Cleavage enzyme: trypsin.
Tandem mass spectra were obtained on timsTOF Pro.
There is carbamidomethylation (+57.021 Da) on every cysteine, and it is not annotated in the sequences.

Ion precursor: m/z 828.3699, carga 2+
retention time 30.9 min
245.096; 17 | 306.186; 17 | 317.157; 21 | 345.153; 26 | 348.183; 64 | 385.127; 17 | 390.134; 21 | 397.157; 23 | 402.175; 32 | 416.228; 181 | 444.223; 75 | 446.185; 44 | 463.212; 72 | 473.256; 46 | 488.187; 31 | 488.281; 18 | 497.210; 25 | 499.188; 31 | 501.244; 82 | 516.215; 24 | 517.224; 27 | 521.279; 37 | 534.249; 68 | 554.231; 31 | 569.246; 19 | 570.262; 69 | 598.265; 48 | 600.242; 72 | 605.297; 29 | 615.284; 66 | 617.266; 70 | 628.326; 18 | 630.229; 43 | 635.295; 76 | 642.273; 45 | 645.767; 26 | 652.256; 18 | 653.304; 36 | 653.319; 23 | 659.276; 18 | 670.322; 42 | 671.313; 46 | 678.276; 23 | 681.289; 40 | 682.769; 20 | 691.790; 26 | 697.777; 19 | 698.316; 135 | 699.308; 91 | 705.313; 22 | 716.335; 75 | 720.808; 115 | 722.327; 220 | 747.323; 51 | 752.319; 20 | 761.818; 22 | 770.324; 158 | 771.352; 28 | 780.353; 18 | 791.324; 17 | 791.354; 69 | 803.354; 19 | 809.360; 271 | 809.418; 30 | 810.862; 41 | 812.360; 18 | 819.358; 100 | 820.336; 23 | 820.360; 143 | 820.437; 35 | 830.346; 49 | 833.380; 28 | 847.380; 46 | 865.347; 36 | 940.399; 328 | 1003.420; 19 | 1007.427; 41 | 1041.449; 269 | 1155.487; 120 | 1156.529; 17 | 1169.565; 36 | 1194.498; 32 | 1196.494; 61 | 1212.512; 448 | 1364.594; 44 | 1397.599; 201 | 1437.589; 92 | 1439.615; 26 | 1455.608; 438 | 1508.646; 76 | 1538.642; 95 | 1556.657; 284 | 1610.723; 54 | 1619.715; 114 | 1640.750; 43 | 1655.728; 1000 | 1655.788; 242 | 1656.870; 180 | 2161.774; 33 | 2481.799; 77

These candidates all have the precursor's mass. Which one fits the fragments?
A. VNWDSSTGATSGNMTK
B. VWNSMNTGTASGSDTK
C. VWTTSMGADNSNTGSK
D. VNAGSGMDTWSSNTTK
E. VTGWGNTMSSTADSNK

(E)

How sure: confident, 99%
Labelled peaks: p 1655.73, y12 1212.51, y14 1455.61, y9 940.40, y15 1556.66, y8 809.36, y10 1041.45, y7 722.33, a4 416.23, y15-NH3^2 770.32, b7-H2O 698.32, y11 1155.49, p-H2O^2 819.36, y15-H2O 1538.64, y14-H2O 1437.59, b7-NH3 699.31, b5 501.24, y6 635.30, b4 444.22, b7 716.34, y4 463.21, y8-H2O 791.35, y5 534.25, b6 615.28, y3 348.18, b8-NH3 830.35, b8 847.38, y4-NH3 446.19, int. TGWG 402.18, y12-H2O 1194.50, y5-NH3 517.22, int. TGW 345.15, b10-H2O 1003.42, y11-H2O^2 569.25